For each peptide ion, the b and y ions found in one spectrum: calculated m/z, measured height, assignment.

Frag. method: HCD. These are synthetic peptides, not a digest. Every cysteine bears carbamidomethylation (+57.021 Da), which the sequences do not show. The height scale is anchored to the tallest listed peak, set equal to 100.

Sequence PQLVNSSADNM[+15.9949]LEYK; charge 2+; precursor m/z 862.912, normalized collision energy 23
226.119 100 b2
310.176 50 y2
339.203 75 b3
438.271 75 b4
552.314 25 b5
813.381 25 y6
1086.477 25 y9
1173.509 50 y10
1287.552 75 y11
1386.621 50 y12
1499.705 25 y13

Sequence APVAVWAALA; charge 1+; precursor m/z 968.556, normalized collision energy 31
169.097 10 b2
203.139 3 y2
268.166 91 b3
274.176 2 y3
339.203 100 b4
438.271 84 b5
531.293 3 y5
624.350 61 b6
695.388 74 b7
766.425 36 b8
879.509 7 b9

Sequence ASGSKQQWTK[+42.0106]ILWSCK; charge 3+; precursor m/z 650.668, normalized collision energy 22
147.113 6 y1
159.076 15 b2
303.130 3 b4
307.143 11 y2
344.175 5 b7++
347.173 5 y5++
394.175 44 y3
403.715 6 y6++
431.225 4 b5
437.214 12 b8++
487.738 20 b9++
488.768 18 y7++
539.292 24 y8++
559.283 5 b6
572.791 70 b10++
580.255 100 y4
629.333 77 b11++
632.331 20 y9++
685.875 41 b12++
687.342 25 b7
693.339 93 y5
696.361 2 y10++
760.390 1 y11++
778.915 20 b13++
806.423 66 y6
822.431 4 b14++
824.437 8 y12++
867.953 7 y13++
873.421 17 b8
896.464 75 y14++
902.446 5 b15++
939.980 17 y15++
974.469 11 b9
976.528 40 y7
1077.576 29 y8
1144.575 9 b10
1257.659 5 b11
1263.655 3 y9
1370.743 1 b12

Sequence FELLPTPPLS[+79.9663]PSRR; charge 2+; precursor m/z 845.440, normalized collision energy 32
175.119 17 y1
277.118 93 b2
390.202 100 b3
495.250 52 y8++
503.286 13 b4
515.305 21 y4
594.300 25 y10++
650.842 10 y11++
682.303 3 y5
701.387 7 b6
989.493 34 y8
1187.593 71 y10

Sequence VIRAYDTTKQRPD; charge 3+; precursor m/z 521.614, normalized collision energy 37
134.045 16 y1
213.160 4 b2
231.098 54 y2
322.180 15 y5++
359.698 8 b6++
369.261 8 b3
372.704 15 y6++
387.199 19 y3
410.222 4 b7++
423.227 18 y7++
440.298 6 b4
515.257 100 y4
603.361 11 b5
643.352 54 y5
675.842 9 y11++
718.388 99 b6
732.384 11 y12++
744.400 26 y6
819.436 15 b7
845.448 10 y7
920.484 8 b8

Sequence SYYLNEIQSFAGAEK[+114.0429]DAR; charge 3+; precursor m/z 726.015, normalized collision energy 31
175.119 7 y1
246.156 34 y2
251.103 70 b2
361.183 12 y3
402.204 5 y6++
414.166 44 b3
430.715 9 y7++
466.233 8 y8++
527.250 4 b4
539.767 5 y9++
583.283 7 y10++
603.321 17 y4
647.313 9 y11++
703.855 14 y12++
732.363 24 y5
768.376 10 y13++
770.336 7 b6
803.401 18 y6
825.398 15 y14++
860.422 100 y7
881.940 9 y15++
883.420 4 b7
931.459 77 y8
963.471 8 y16++
1078.528 37 y9
1165.560 67 y10
1293.618 43 y11
1406.702 7 y12

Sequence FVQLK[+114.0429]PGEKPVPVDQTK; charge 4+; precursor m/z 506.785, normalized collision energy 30
147.113 4 y1
247.144 22 b2
248.160 5 y2
344.187 29 y6++
365.716 7 b5++
375.203 36 b3
432.238 8 y12+++
442.248 2 y8++
442.753 1 b7++
488.287 14 b4
491.246 25 y4
506.295 4 y9++
512.951 4 y13+++
550.646 2 y14+++
570.817 1 y10++
571.322 1 b9++
590.314 16 y5
593.332 1 y15+++
599.327 7 y11++
626.355 1 y16+++
647.854 100 y12++
687.367 54 y6
730.425 5 b5
768.923 3 y13++
786.436 3 y7
825.465 2 y14++
883.488 26 y8
884.499 12 b7
1011.583 1 y9

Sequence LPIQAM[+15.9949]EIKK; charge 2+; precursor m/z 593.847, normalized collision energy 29
147.113 11 y1
211.144 24 b2
275.208 8 y2
324.228 4 b3
388.292 4 y3
432.236 2 y7++
452.287 5 b4
488.778 8 y8++
517.334 1 y4
523.324 3 b5
537.305 100 y9++
664.370 4 y5
670.359 1 b6
735.407 18 y6
799.402 9 b7
863.466 25 y7
976.550 21 y8
1040.581 3 b9
1073.602 6 y9